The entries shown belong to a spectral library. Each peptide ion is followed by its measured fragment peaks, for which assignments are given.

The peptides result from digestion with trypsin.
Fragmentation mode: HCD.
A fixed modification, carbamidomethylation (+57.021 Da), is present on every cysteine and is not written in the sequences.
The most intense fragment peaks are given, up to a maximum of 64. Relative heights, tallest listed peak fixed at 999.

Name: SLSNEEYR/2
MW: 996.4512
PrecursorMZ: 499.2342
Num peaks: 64
70.066 140
72.082 74
74.061 164
84.045 95 immonium E-H2O
84.081 82
86.097 598 immonium L/I
87.056 71 immonium N
99.056 26
101.072 33
102.055 80 immonium E
110.072 101
112.087 32 immonium R-NH3
115.087 39
128.107 28
129.103 73
130.087 44
131.082 32
136.076 190 immonium Y
140.071 39
143.082 105
143.118 40
147.077 53
147.113 61
157.061 108
157.134 47
158.093 49 y1-NH3
159.077 85
168.065 30
173.129 999 a2
175.072 41
175.119 172 y1
183.149 38
185.092 36
185.128 44
187.087 29
201.088 37
201.123 188 b2
203.103 139
215.140 30
228.098 199
231.098 52
235.145 49
243.133 36
246.109 104
253.166 31
258.124 47
272.125 152
314.171 46
338.181 119 y2
340.187 27
385.211 44
390.209 28
467.226 64 y3
477.242 148
569.789 39
596.271 71 y4
634.310 67
640.305 285
656.307 30
710.309 84 y5
753.390 94
780.317 34 y6-NH3
797.343 453 y6
824.427 57
Estimated probability: 99%

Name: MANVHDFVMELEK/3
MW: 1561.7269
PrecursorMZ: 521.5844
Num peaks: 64
110.072 924 immonium H
120.081 999 immonium F
129.103 648 y1-H2O
130.068 287 y2-NH3++
130.086 480 y1-NH3
136.076 309
147.113 650 y1
159.092 460
175.090 470 a2
175.120 429
183.113 227
186.088 425
186.124 196
197.129 202
201.124 490
204.135 300
208.109 171
215.140 223
228.135 186
229.118 305
235.108 184
240.135 180
253.093 257
256.145 199
258.145 431 y2-H2O
261.091 210
267.110 375
276.156 305 y2
299.062 227
301.059 234
305.185 319
314.196 217
320.136 194
322.188 274
338.147 217
339.167 282
389.243 268 y3
392.214 497
419.228 349
501.209 319
512.790 461
518.286 172 y4
537.244 211
539.283 802
572.247 781
574.274 439 y9++
605.316 736
627.383 203
649.323 426 y5
652.367 564
685.334 174
686.331 229
716.351 322 y12++
760.437 527
800.358 698
817.471 263
842.426 182
880.479 250
895.455 220 y7
913.433 210
914.423 280 b8
1010.487 308 y8
1043.466 186
1147.547 184 y9
Estimated probability: 99%

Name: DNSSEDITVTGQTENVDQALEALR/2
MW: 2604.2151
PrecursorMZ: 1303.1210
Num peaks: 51
182.871 42
184.073 108
201.124 59 internal TV
204.086 44
230.078 61 b2
245.077 77 internal ED
252.517 42
289.116 43 a3
299.095 42 b3-H2O
330.167 69 internal DIT
332.108 66 internal SED
359.241 198 y3
386.131 120 b4-H2O
411.223 59
417.195 67
419.142 117 internal SSED
430.195 52
488.283 174 y4
498.148 60
515.169 70 b5-H2O
516.159 67 b5-NH3
533.185 67 b5
587.211 53
601.368 106 y5
613.169 66
631.186 84 b6-NH3
648.212 209 b6
672.407 86 y6
744.273 117 b7-NH3
761.296 57 b7
800.464 314 y7
844.346 70
845.319 128 b8-NH3
862.338 94 b8
915.483 179 y8
926.392 68
1014.572 99 y9
1081.425 67
1128.605 235 y10
1130.338 61
1257.644 97 y11
1258.649 119 y11 13C
1358.689 308 y12
1486.735 67 y13
1526.768 69
1543.769 622 y14
1644.825 999 y15
1743.881 220 y16
1744.876 289 y16 13C
1844.938 421 y17
1846.927 276
Estimated probability: 99%

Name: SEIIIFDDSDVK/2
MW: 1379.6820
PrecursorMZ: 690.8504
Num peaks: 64
101.072 44
102.056 61 immonium E
110.072 72
120.081 292 immonium F
126.055 48
129.103 126 y1-H2O
130.065 104
130.087 67 y1-NH3
136.076 377
147.113 133 y1
154.050 49
169.134 41
171.077 62
173.129 44
175.120 40
187.144 182
189.087 306 a2
197.128 52
199.181 202 internal II-CO
200.103 46
201.123 47
204.135 69
215.139 93
217.082 999 b2
227.175 131 internal II
246.182 138 y2
261.160 44 internal IF
302.171 69 a3
312.156 53 b3-H2O
313.188 40
318.094 41 internal DDS
322.155 102
330.166 599 b3
333.123 149
350.150 147
354.185 38
361.210 55 y3
390.212 70
415.259 51 a4
433.121 70 internal DDSD
443.251 156 b4
445.234 82
448.241 103 y4
560.305 46
562.182 43
563.266 120 y5
580.189 105
602.277 102
608.293 66
678.294 127 y6
693.276 70
702.396 54
707.363 99
809.378 73
825.362 391 y7
869.509 183
872.504 58
908.450 61
938.448 427 y8
953.445 49
1032.574 98
1051.531 226 y9
1164.614 77 y10
1165.635 40
Estimated probability: 99%